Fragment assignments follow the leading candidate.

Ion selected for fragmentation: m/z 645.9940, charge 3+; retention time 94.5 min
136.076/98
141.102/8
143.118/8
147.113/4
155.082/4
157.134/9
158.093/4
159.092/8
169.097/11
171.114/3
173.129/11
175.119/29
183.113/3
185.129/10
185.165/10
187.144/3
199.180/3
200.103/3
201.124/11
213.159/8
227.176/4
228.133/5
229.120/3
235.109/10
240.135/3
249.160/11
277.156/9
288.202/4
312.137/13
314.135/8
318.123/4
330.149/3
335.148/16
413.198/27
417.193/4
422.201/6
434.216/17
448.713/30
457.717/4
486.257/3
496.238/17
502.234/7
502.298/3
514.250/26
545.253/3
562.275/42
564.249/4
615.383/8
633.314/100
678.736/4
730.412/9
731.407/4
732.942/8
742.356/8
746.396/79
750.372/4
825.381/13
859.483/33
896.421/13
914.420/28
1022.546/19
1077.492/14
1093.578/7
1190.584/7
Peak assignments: y1 (175.119); y2 (335.148); y3 (434.216); y4 (562.275); y5 (633.314); y6 (746.396); y7 (859.483); y8 (1022.546); y9 (1093.578); b3 (314.135); b4 (413.198); b5 (514.250); b9 (914.420); b10 (1077.492); b11 (1190.584); y1-NH3 (158.093); y2-NH3 (318.123); y3-NH3 (417.193); y4-NH3 (545.253); b5-H2O (496.238); b8-H2O (825.381); b9-H2O (896.421); a5 (486.257); int. LA-CO (157.134); int. VT-CO (173.129); int. VT-H2O (183.113); int. LA (185.129); int. LL-CO (199.180); int. AQ (200.103); int. VT (201.124); int. LL (227.176); int. QV (228.133); int. EV (229.120); int. AY (235.109); int. YL-CO (249.160); int. YL (277.156); int. TPM-H2O (312.137); int. TPM (330.149); int. PMTAY (564.249); imm Y (136.076)
Top hit: PSEVTPMTAYLLAQVC[Carbamidomethyl]R
Reliability: near certain, 99%
Modified residues: carbamidomethylation on C16
Molecular formula: C84H138N22O26S2
Theoretical neutral mass: 1934.9594 Da
Error: +0.4 ppm
Explained intensity: 81%
Bond coverage: 12 of 16
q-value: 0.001
Source protein: 2-aminomuconic semialdehyde dehydrogenase (MXAN_0921, Q1DDU1)
Location: 174-190
Stretches of unproven order: P1-E3, P6-T8

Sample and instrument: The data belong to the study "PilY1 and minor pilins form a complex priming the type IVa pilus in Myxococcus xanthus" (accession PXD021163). Species of origin: Myxococcus xanthus DK 1622. Sample conditions: strain: DK1622 derivative. Enzyme used for proteolysis: trypsin. Which instrument? Q Exactive.